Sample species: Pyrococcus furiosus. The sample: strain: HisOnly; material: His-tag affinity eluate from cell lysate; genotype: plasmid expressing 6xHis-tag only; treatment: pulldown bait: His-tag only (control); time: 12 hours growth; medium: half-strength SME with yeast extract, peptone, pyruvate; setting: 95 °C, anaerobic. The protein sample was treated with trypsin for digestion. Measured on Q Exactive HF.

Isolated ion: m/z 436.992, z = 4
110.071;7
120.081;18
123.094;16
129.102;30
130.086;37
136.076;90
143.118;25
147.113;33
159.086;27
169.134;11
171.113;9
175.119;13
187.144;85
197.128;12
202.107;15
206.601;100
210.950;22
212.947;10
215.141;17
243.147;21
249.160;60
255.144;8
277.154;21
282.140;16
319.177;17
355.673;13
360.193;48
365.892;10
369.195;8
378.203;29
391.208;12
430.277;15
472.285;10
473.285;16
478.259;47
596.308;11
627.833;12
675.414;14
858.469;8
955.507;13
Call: YITIIDAPGHRDFVK [99%]
Modifications: none
Chemical formula: C81H125N21O22
Calculated monoisotopic mass: 1743.9308 Da
Matched intensity: 58%
Residues the ladder does not order: Y1-I2, I5-A7, P8-D12, F13-V14
Ions assigned:
y1 147.11
y3^2 197.13
y8 955.51
y8^2 478.26
y8^3 319.18
y11^2 627.83
b2 277.15
b3 378.20
y1-18 129.10
y1-17 130.09
b3-18 360.19
a2 249.16
internal IT-28 187.14
internal IT 215.14
immonium H 110.07
immonium F 120.08
immonium Y 136.08